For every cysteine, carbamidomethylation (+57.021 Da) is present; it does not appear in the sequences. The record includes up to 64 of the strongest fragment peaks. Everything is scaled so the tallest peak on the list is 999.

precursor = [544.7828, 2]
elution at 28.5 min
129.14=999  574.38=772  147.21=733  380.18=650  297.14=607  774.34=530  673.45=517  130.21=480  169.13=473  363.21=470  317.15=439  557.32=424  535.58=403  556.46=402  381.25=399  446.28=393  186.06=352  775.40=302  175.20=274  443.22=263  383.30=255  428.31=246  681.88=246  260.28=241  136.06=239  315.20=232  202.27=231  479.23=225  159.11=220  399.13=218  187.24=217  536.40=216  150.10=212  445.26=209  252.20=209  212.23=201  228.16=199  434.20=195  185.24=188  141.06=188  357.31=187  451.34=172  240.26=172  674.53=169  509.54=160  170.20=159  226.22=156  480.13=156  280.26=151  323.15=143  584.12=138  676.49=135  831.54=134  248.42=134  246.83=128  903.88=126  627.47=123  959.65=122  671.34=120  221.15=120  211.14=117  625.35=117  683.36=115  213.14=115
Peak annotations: y1 +K (147.21) | y2 +I (260.28) | y3 +G (317.15) | y4 +E (446.28) | y5 +Q (574.38) | y6 +V (673.45) | y7 +T (774.34) | y9 +GQ (959.65) | b3 +EGQ (315.20) | y1-H2O (129.14) | y4-H2O (428.31) | b2-H2O (169.13) | b3-H2O (297.14) | b4-NH3 (399.13) | b6-H2O (625.35) | a2 (159.11) | precursor-H2O 2+ (535.58) | y6 M+1 (674.53) | y7 M+1 (775.40)
Interpretation: EGQTVQEGIK
Chance of being right: 99%
Molecular formula: C45H77N13O18
Theoretical neutral mass: 1087.5510 Da
Precursor mass error: +0.1 ppm
Matched intensity: 44%
Bond coverage: 8 of 9
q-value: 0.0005
Precursor neutral mass: 1087.551 Da

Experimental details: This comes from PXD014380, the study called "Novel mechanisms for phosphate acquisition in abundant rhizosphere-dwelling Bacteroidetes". Material from Flavobacterium sp. 316 was analysed. Conditions of this sample: strain: DSM2064 (UW101); treatment: phosphate replete; dose: 1.4 mM KH2PO4; medium: Minimal A medium with glucose. Digestion was done with trypsin. The data come from Orbitrap Fusion ETD. Fragment m/z values are accurate only to about 0.5.